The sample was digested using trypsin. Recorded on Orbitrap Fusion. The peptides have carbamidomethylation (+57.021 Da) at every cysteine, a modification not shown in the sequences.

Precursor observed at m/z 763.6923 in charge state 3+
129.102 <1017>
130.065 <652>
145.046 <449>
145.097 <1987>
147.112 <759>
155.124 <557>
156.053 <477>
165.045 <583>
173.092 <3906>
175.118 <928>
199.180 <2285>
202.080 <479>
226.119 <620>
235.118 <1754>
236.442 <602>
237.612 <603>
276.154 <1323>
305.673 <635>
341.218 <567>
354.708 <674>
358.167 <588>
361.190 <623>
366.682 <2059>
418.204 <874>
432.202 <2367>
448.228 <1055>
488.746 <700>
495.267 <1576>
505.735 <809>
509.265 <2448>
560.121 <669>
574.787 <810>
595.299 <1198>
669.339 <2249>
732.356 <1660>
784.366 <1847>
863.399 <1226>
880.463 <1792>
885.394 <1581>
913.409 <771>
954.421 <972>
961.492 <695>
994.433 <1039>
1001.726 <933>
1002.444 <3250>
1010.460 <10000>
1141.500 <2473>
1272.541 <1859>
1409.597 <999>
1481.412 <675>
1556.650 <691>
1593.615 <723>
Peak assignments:
- 175.118: y1 +R
- 669.339: y5
- 784.366: y6 +D
- 913.409: y7 +E
- 1010.460: y8 +P
- 505.735: y8++
- 1141.500: y9 +M
- 1272.541: y10 +M
- 1409.597: y11 +H
- 885.394: y14++ +NVF
- 1002.444: y16++ +PH
- 173.092: b2 +TA
- 880.463: b8
- 509.265: b9++ +H
- 574.787: b10++ +M
- 145.097: a2
- 235.118: int PH
- 448.228: int PHNV
- 595.299: int PHNVF
- 732.356: int PHNVFH
Sequence: TALPHNVFHMMPEDVTYMR (confident, 99%)
Error: +0.4 ppm; Share of listed intensity explained: 60%; Cleavages seen: 11 of 18; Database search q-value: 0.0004; Neutral mass: 2288.055 Da